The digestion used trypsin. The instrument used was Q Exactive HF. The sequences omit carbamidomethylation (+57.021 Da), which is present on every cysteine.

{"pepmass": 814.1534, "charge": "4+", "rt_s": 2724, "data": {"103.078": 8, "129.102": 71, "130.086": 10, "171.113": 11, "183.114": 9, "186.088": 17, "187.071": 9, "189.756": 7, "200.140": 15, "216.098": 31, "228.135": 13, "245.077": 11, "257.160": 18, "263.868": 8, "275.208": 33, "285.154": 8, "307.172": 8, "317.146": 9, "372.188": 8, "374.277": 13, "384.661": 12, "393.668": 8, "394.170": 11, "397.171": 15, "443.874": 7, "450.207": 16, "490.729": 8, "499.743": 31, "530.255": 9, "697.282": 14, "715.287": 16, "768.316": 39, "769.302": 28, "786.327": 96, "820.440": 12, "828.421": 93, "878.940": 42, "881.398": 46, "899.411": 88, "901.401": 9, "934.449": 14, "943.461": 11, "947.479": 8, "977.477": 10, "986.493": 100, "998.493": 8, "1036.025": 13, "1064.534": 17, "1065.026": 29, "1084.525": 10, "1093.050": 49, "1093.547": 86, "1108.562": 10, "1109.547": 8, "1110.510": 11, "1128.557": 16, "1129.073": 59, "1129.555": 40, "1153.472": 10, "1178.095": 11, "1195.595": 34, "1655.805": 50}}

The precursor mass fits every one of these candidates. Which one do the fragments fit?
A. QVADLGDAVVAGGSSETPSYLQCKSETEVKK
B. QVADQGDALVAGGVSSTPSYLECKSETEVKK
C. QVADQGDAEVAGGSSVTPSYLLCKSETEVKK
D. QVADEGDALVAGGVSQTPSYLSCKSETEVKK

D, which is QVADEGDALVAGGVSQTPSYLSCKSETEVKK. b and y ions that find a matching peak: 6 for A, 10 for B, 6 for C and 20 for D.

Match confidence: 99%
Peak annotations: y2 275.208 | y3 374.277 | y7 820.440 | y9 1108.562 | y10 1195.595 | y14 1655.805 | y14²⁺ 828.421 | y15²⁺ 878.940 | y17²⁺ 986.493 | y18²⁺ 1036.025 | y19²⁺ 1064.534 | y20²⁺ 1093.050 | y21²⁺ 1128.557 | y22²⁺ 1178.095 | y27³⁺ 947.479 | b2 228.135 | b7 715.287 | b8 786.327 | b9 899.411 | b10 998.493 | y1-H2O 129.102 | y1-NH3 130.086 | y16-NH3²⁺ 934.449 | y17-H2O²⁺ 977.477 | y20-NH3²⁺ 1084.525 | b4-NH3 397.171 | b7-H2O 697.282 | b8-H2O 768.316 | b8-NH3 769.302 | b9-H2O 881.398 | a2 200.140 | int(VA) 171.113 | int(AGG) 186.088 | int(AD) 187.071 | int(SQ) 216.098 | int(DE) 245.077 | int(VAGG) 285.154 | int(SQT) 317.146 | int(GVSQ) 372.188 | y20²⁺ isotope 1093.547